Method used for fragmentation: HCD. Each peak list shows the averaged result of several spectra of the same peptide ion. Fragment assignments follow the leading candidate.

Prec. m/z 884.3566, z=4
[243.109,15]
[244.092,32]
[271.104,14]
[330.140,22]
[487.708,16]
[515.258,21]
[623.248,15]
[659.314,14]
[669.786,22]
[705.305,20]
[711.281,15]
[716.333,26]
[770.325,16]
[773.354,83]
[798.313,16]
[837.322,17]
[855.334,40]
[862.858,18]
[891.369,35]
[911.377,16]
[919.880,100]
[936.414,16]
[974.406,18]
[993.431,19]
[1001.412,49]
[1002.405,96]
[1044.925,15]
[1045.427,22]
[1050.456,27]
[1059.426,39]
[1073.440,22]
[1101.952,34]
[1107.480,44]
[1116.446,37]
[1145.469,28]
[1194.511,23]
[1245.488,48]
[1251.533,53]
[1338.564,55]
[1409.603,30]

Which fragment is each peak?
243.109 is y2 +SH; 330.140 is y3 +S; 515.258 is y5 +GK; 659.314 is y7 +GS; 716.333 is y8 +G; 773.354 is y9 +G; 936.414 is y10 +Y; 993.431 is y11 +G; 1050.456 is y12 +G; 1107.480 is y13 +G; 1194.511 is y14 +S; 1251.533 is y15 +G; 1338.564 is y16 +S; 669.786 is y16^2+; 1409.603 is y17 +A; 705.305 is y17^2+; 862.858 is y20^2+ +GEE; 891.369 is y21^2+ +G; 919.880 is y22^2+ +G; 1001.412 is y23^2+ +Y; 1044.925 is y24^2+ +S; 1073.440 is y25^2+ +G; 1101.952 is y26^2+ +G; 1145.469 is y27^2+ +S; 711.281 is b10; 798.313 is b11 +S; 855.334 is b12 +G; 1002.405 is b13 +F; 1059.426 is b14 +G; 1116.446 is b15 +G; 1245.488 is b16 +E; 623.248 is b16^2+; 837.322 is b12-H2O; 770.325 is a11; 974.406 is a13; 244.092 is int(GGE); 1045.427 is y24^2+ iso1

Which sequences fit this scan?
GGSGGSHGGGSGFGGESGGSYGGGEEASGSGGGYGGGSGKSSH
Confidence: 0.99

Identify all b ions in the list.
b10, b11, b12, b13, b14, b15 and b16.

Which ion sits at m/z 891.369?
Ion y21^2+ is the peak at m/z 891.369: the last 21 residues (GGEEASGSGGGYGGGSGKSSH), charge 2+.

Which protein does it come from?
Keratin, type I cytoskeletal 9 (KRT9, P35527), residues 580 to 622.